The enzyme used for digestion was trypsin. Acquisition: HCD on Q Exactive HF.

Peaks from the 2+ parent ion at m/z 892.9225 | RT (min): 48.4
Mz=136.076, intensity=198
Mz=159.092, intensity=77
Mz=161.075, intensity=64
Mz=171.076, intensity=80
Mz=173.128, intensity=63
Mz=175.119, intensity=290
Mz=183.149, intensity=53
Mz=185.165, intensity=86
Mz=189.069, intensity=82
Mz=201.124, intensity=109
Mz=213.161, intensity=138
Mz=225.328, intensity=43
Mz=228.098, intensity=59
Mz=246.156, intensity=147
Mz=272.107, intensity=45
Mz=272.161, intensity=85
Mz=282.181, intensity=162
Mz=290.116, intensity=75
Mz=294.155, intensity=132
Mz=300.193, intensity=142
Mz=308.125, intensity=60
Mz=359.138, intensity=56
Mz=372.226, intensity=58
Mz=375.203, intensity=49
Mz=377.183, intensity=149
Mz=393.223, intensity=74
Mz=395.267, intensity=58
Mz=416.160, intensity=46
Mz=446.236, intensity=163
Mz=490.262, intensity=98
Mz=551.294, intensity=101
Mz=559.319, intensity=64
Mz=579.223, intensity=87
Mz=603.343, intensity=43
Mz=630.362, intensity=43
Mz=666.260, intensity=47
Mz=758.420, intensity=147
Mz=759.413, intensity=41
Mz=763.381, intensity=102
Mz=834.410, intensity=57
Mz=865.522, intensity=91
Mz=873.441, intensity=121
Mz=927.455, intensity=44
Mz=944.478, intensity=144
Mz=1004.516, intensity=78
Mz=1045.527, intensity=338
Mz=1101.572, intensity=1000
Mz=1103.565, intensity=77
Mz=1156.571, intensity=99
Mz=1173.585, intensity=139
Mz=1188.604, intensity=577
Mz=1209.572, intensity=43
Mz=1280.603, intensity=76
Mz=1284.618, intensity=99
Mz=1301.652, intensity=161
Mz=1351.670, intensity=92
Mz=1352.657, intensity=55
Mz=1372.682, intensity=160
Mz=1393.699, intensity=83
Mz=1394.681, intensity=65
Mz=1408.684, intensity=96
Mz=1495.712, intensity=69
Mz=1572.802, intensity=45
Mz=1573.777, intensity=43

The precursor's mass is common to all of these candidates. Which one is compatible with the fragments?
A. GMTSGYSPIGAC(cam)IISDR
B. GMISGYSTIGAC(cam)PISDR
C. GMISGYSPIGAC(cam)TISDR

GMTSGYSPIGAC(cam)IISDR, labeled A. b and y ions matched to peaks: 15 for A, 6 for B and 6 for C.

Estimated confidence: very strong, 99%
Peak labels:
136.076: imm(Y)
161.075: a2
173.128: int IS-28
175.119: y1
189.069: b2
201.124: int IS
272.107: b3-18
290.116: b3
308.125: int SGY
359.138: b4-18
377.183: y3
416.160: b5-18
490.262: y4
551.294: y10^2
579.223: b6-18
603.343: y5
666.260: b7-18
763.381: y6
834.410: y7
873.441: y8-18
1004.516: y9
1101.572: y10
1188.604: y11
1351.670: y12
1408.684: b14
1495.712: b15
Probable co-eluting peptide: VLSLAQQTADQAIAEAR, charge 2, m/z 892.98; its peaks: b2 213.161, y2 246.156, b3 300.193, y4 446.236, y5 559.319, y6 630.362, y7 758.420, y9 944.478, y10 1045.527, y11 1173.585, y12 1301.652, y13 1372.682, y15 1572.802